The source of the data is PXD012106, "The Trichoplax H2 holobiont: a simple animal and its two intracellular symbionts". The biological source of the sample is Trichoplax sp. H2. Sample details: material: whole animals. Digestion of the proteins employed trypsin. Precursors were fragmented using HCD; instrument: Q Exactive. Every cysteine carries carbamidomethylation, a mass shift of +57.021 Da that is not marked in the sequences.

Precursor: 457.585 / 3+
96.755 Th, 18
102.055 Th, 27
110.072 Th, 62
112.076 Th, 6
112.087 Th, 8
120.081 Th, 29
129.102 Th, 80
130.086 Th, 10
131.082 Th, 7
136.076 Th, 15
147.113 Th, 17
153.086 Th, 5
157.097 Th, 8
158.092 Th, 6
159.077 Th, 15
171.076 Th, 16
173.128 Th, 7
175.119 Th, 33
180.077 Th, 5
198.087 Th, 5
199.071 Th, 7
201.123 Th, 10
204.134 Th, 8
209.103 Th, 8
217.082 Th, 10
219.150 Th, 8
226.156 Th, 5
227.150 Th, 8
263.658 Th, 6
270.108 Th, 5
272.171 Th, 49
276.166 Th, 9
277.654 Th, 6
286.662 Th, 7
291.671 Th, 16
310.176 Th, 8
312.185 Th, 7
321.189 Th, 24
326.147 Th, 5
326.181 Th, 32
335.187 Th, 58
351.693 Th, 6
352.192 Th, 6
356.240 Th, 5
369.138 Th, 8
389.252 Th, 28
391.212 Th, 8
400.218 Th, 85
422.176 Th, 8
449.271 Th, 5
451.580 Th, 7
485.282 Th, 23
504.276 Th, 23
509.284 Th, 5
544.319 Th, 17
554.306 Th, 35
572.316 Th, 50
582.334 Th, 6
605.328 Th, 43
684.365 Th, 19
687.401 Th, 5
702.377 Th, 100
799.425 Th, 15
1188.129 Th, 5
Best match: RKAESPPTDLTR
Conf.: 0.99
Close rivals: none close
Modifications: none
Chemical formula: C57H99N19O20
Monoisotopic mass: 1369.7314 Da
Share of listed intensity explained: 56%
Backbone bonds with an ion: 9 of 11
From protein: Terpene cyclase/mutase family member (TRIADDRAFT_22852, B3RQW9)
Neutral mass: 1369.733 Da
Annotation:
mz,ion
702.377,y6
400.218,y7++
335.187,b6++
572.316,b5
605.328,y5
554.306,b5-H2O
175.119,y1
326.181,b6-H2O++
389.252,y3
102.055,Imm-E
504.276,y4
485.282,b4
684.365,y6-H2O
544.319,a5
799.425,y7
217.082,int(ES)
276.166,y2
391.212,y7-H2O++
112.087,Imm-R-NH3
451.580,precursor-H2O+++
286.662,b5++
199.071,int(ES-H2O)
277.654,b5-H2O++
351.693,y6++
158.092,y1-NH3
356.240,b3